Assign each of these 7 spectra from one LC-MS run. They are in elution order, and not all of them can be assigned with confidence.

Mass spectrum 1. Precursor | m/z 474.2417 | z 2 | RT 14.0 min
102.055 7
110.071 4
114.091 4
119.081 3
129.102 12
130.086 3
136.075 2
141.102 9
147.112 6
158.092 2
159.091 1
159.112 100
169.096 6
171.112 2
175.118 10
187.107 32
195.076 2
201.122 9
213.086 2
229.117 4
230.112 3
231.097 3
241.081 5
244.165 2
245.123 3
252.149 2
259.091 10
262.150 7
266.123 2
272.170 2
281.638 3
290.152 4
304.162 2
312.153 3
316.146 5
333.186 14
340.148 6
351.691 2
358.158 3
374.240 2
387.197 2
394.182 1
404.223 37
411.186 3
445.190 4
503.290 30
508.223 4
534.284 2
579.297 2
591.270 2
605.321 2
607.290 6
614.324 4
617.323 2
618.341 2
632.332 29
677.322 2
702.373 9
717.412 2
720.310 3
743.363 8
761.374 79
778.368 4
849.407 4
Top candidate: SVEEVAASR
Match confidence: secure, 99%
Other contenders: n/a
Molecular formula: C38H66N12O16; Precursor mass error: -3.3 ppm; Cleavages seen: 7 of 8; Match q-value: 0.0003; Protein match: Metalloendopeptidase (LOC116290089, A0A6P8HBG8); Observed mass: 946.469 Da
Fragment matches: 159.112 a(2); 761.374 y(7); 404.223 y(4); 187.107 b(2); 503.290 y(5); 632.332 y(6); 333.186 y(3); 175.118 y(1); 259.091 internal-EE; 201.122 internal-VE-28; 743.363 y(7)-18; 102.055 immonium E; 262.150 y(2); 340.148 internal-VEE-18; 169.096 b(2)-18; 241.081 internal-EE-18; 316.146 b(3); 445.190 b(4); 229.117 internal-VE; 614.324 y(6)-18; 230.112 internal-AAS; 231.097 internal-EE-28; 358.158 internal-VEE; 245.123 y(2)-17; 252.149 y(5)^2; 387.197 y(4)-17; 158.092 y(1)-17; 171.112 internal-VA

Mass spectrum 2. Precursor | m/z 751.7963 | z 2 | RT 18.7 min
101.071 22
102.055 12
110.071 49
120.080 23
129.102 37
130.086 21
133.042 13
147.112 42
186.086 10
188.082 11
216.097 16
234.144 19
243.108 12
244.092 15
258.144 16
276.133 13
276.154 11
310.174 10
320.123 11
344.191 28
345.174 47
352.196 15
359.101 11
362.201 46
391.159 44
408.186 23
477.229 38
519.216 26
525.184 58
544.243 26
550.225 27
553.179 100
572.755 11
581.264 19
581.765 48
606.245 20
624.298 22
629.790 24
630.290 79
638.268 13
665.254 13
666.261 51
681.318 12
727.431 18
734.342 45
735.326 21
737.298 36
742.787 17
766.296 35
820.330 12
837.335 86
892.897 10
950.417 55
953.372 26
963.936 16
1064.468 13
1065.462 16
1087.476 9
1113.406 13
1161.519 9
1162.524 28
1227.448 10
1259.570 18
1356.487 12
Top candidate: C(pyrocam)GSAGHLATDC(cam)NEK
Match confidence: outside chance, 35%
Other contenders: anything else [favoured, 65%]
Observed mass: 1501.578 Da
Fragment matches: 553.179 b(6); 837.335 y(7); 525.184 a(6); 950.417 y(8); 666.261 b(7); 110.071 immonium H; 147.112 y(1); 129.102 y(1)-18; 737.298 b(8); 766.296 y(6); 550.225 y(4); 544.243 y(9)^2; 953.372 b(10); 130.086 y(1)-17; 742.787 p-18^2; 258.144 y(2)-18; 216.097 internal-GSA; 244.092 internal-NE; 1113.406 b(11); 665.254 y(5); 638.268 a(7); 133.042 immonium C(cam); 1356.487 b(13); 102.055 immonium E; 820.330 b(9)-18; 359.101 b(4); 276.154 y(2); 572.755 y(10)^2; 1227.448 b(12); 1087.476 y(9)

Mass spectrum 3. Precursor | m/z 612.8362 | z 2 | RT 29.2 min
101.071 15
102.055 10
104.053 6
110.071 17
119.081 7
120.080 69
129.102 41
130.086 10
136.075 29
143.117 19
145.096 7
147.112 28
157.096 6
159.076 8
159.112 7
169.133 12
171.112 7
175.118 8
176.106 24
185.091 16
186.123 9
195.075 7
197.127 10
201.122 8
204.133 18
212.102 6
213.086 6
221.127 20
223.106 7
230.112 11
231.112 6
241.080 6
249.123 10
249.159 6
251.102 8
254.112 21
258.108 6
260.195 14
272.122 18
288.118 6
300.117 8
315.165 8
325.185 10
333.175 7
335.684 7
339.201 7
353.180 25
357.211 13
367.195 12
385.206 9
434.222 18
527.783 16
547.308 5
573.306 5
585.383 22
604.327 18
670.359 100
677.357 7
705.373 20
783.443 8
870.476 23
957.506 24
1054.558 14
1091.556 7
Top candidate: GIPSSLPAQAQR
Match confidence: secure, 99%
Other contenders: n/a
Molecular formula: C52H89N17O17; Precursor mass error: -3.6 ppm; Cleavages seen: 7 of 11; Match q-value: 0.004; Protein match: N(G),N(G)-dimethylarginine dimethylaminohydrolase 1-like (LOC116297031, A0A6P8I8P1); Observed mass: 1223.658 Da
Fragment matches: 670.359 y(6); 957.506 y(9); 870.476 y(8); 254.112 internal-PSS-18; 143.117 a(2); 604.327 p-17^2; 272.122 internal-PSS; 527.783 y(10)^2; 101.071 immonium Q; 1054.558 y(10); 385.206 internal-IPSS; 175.118 y(1); 783.443 y(7); 171.112 b(2); 335.684 y(6)^2; 573.306 y(5)

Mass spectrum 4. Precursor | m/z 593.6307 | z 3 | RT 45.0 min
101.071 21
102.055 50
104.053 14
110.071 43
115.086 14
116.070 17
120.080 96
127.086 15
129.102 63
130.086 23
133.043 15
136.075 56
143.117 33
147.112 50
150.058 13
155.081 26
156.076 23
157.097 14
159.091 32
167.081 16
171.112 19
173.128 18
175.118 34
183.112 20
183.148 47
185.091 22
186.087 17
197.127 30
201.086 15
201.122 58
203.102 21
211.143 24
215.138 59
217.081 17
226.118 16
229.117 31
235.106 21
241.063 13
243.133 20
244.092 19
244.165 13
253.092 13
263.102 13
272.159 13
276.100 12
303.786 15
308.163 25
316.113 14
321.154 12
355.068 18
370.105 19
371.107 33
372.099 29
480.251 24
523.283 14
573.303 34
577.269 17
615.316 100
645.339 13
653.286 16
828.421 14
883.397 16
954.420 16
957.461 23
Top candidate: PQQPSDPFGPIPGSQAR
Match confidence: uncertain, 40%
Other contenders: anything else [uncertain, 60%]
Observed mass: 1777.870 Da
Fragment matches: 615.316 y(6); 120.080 immonium F; 175.118 y(1); 308.163 y(6)^2; 101.071 immonium Q; 226.118 b(2); 954.420 b(9); 653.286 b(6)

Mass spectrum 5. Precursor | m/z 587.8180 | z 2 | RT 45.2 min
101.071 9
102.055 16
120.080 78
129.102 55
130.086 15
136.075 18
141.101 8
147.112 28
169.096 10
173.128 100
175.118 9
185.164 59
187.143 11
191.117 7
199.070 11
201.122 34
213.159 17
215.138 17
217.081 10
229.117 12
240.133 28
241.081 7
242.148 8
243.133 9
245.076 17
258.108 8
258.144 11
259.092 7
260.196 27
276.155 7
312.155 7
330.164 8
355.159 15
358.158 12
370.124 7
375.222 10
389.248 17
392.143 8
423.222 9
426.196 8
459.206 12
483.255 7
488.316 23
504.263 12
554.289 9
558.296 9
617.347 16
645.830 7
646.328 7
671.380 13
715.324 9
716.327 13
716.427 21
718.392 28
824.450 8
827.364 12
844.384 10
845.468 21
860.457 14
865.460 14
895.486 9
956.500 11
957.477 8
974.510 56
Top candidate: SIEEEVVTLR
Match confidence: secure, 99%
Other contenders: n/a
Molecular formula: C50H87N13O19; Precursor mass error: -2.3 ppm; Cleavages seen: 6 of 9; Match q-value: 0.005; Protein match: Tumor protein D54-like isoform X1 (LOC116290092, A0A6P8H936); Observed mass: 1173.621 Da
Fragment matches: 173.128 a(2); 974.510 y(8); 201.122 b(2); 488.316 y(4); 845.468 y(7); 716.427 y(6); 389.248 y(3); 102.055 immonium E; 358.158 internal-EEV; 459.206 b(4); 956.500 y(8)-18; 175.118 y(1); 330.164 b(3); 957.477 y(8)-17; 312.155 b(3)-18

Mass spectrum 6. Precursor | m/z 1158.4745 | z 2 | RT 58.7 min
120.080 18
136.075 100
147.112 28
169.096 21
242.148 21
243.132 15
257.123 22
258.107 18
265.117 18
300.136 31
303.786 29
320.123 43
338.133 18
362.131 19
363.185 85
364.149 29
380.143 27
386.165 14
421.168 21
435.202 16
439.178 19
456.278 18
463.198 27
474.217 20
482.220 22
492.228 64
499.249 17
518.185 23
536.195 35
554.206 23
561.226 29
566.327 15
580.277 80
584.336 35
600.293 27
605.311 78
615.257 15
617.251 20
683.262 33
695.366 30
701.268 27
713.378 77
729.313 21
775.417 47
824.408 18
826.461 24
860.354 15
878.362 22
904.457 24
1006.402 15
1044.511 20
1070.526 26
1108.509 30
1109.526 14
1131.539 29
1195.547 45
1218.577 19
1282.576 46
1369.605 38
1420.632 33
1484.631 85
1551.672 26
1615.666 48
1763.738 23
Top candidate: SSYTDFMDSSSGM(ox)EGLLESEK
Match confidence: secure, 99%
Other contenders: n/a
Molecular formula: C95H146N22O41S2; Precursor mass error: -4.9 ppm; Cleavages seen: 15 of 20; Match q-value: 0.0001; Protein match: Major antigen-like (LOC116302485, A0A6P8ILG1); Observed mass: 2314.934 Da
Fragment matches: 136.075 immonium Y; 363.185 y(3); 1484.631 y(14); 605.311 y(5); 492.228 y(4); 1615.666 y(15); 775.417 y(7); 1282.576 y(12); 1195.547 y(11); 320.123 b(3)-18; 1369.605 y(13); 536.195 b(5)-18; 1420.632 y(14)-64; 683.262 b(6)-18; 1108.509 y(10); 364.149 internal-TDF; 1131.539 y(11)-64; 147.112 y(1); 701.268 b(6); 380.143 internal-YTD; 1551.672 y(15)-64; 904.457 y(8); 554.206 b(5); 421.168 b(4)-18; 474.217 y(4)-18; 1044.511 y(10)-64; 439.178 b(4); 362.131 internal-YTD-18; 1218.577 y(12)-64; 265.117 internal-YT; 120.080 immonium F; 338.133 b(3); 243.132 internal-LE

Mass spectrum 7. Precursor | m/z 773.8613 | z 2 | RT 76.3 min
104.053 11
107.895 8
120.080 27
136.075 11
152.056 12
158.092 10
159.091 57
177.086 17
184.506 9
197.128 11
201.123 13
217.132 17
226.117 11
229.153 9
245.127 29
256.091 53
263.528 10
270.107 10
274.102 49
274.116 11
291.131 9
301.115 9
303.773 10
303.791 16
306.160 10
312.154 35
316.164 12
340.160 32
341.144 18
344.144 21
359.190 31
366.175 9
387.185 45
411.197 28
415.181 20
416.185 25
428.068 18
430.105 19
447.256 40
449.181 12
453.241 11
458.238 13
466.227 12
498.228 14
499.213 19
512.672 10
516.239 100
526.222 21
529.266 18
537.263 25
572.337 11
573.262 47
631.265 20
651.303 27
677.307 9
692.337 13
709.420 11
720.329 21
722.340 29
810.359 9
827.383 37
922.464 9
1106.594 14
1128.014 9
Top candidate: DTGLWFPVDPGANAS
Match confidence: secure, 99%
Other contenders: n/a
Molecular formula: C70H99N17O23; Precursor mass error: -1.2 ppm; Cleavages seen: 8 of 14; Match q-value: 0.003; Protein match: D-lactate dehydrogenase (cytochrome) (LOC116286728, A0A6P8GY31); Observed mass: 1545.708 Da
Fragment matches: 516.239 y(6); 159.091 immonium W; 256.091 b(3)-18; 274.102 b(3); 573.262 b(5); 387.185 b(4); 827.383 y(9); 312.154 internal-PVD; 340.160 internal-PGAN; 359.190 a(4); 411.197 internal-PGANA; 120.080 immonium F; 537.263 internal-PVDPGA; 720.329 b(6); 631.265 y(7); 499.213 y(6)-17; 341.144 internal-DPGA; 177.086 y(2); 498.228 y(6)-18; 458.238 internal-TGLW; 692.337 a(6); 466.227 internal-PVDPG; 226.117 internal-PGA; 270.107 internal-DPG; 810.359 y(9)-17; 291.131 y(3)

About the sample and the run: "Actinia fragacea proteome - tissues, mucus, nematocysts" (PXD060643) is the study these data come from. The origin of the sample is Actinia fragacea. Conditions of this sample: extract: SDT buffer protein extract, trypsin digest. The proteins underwent trypsin digestion. Acquisition: HCD on Q Exactive HF.